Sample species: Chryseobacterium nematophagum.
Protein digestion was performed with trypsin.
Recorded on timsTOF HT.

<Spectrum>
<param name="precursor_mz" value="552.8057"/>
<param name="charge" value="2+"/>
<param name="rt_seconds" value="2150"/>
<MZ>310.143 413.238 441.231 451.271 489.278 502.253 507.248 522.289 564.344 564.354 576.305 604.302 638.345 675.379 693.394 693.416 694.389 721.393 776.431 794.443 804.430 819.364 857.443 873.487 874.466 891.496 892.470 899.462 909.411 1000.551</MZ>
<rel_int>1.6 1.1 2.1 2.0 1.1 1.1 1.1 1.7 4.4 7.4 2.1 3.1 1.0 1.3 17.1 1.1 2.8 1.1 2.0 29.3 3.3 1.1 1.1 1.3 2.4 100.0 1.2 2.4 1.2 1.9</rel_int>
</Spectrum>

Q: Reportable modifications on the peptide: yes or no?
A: No.

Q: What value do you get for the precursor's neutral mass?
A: That works out to 1103.597 Da: (m/z − 1.00728) × 2.

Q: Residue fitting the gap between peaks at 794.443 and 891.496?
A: Observed difference: 97.053. Matching residue: proline (P). Residue mass: 97.053.

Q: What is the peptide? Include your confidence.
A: NVPTELYIR
Conf.: 0.99

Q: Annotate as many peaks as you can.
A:
451.271 y3
564.354 y4
693.394 y5
794.443 y6
891.496 y7
675.379 y5-H2O
776.431 y6-H2O
873.487 y7-H2O
874.466 y7-NH3
507.248 TELY internal
604.302 PTELY internal

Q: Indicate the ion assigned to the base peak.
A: The ion at m/z 891.496 is y7, corresponding to the last 7 residues (PTELYIR), charge 1+.

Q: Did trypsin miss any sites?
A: Zero missed sites.

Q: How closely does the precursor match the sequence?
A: Calculated m/z 552.8060 implies an error of -0.6 ppm.